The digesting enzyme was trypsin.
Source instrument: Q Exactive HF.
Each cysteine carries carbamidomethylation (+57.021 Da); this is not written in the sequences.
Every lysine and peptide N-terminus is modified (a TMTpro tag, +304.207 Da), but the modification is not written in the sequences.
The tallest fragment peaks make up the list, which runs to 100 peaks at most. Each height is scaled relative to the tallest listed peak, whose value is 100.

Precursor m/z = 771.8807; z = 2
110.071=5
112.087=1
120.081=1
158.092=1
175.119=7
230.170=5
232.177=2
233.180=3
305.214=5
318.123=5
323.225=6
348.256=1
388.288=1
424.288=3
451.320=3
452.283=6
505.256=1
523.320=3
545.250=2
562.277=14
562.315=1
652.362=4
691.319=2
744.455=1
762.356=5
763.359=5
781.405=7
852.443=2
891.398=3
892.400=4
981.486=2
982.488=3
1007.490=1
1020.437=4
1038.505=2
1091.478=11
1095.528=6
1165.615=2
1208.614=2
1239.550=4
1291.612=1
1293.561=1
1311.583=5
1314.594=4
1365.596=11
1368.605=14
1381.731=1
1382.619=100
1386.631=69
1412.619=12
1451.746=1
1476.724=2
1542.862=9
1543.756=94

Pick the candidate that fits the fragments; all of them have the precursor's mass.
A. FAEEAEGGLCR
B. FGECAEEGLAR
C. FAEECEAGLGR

It is A, FAEEAEGGLCR.

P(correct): 99%
Peak assignments:
ion	m/z
Imm-R-17	112.087
Imm-F	120.081
y1-17	158.092
y1	175.119
whole tag	305.214
y2-17	318.123
a1	424.288
b1	452.283
y4	505.256
b2	523.320
y5-17	545.250
y5	562.277
b3	652.362
y6	691.319
y7	762.356
b4	781.405
b5	852.443
y8	891.398
b6	981.486
y9	1020.437
b7	1038.505
y10	1091.478
b8	1095.528
b9	1208.614